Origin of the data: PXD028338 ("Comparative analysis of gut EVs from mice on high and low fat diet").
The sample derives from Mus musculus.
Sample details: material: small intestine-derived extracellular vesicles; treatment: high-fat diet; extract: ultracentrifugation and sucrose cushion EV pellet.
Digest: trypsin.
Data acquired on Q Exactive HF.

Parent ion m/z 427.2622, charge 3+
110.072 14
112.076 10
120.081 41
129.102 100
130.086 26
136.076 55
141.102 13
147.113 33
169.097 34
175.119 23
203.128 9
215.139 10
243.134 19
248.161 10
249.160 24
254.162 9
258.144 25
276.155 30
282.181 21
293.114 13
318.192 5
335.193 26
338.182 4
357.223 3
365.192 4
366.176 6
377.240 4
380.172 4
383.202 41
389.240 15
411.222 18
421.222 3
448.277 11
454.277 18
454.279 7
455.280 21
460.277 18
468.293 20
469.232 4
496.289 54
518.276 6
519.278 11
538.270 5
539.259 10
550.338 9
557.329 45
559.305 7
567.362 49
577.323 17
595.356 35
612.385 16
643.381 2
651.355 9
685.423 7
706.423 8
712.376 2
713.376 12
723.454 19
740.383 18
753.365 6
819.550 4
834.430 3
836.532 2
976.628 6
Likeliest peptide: RPELVKPALEK - very strong, 99%
Chemical formula: C58H102N16O16; Matched intensity: 52%; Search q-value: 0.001; Neutral mass: 1278.765 Da; Specificity: one end was not made by the enzyme
Fragment matches:
mz,ion
147.113,y1
276.155,y2
389.240,y3
460.277,y4
557.329,y5
685.423,y6
254.162,b2
383.202,b3
496.289,b4
595.356,b5
723.454,b6
129.102,y1-H2O
130.086,y1-NH3
258.144,y2-H2O
365.192,b3-H2O
366.176,b3-NH3
706.423,b6-NH3
468.293,a4
567.362,a5
282.181,int PAL
411.222,int PALE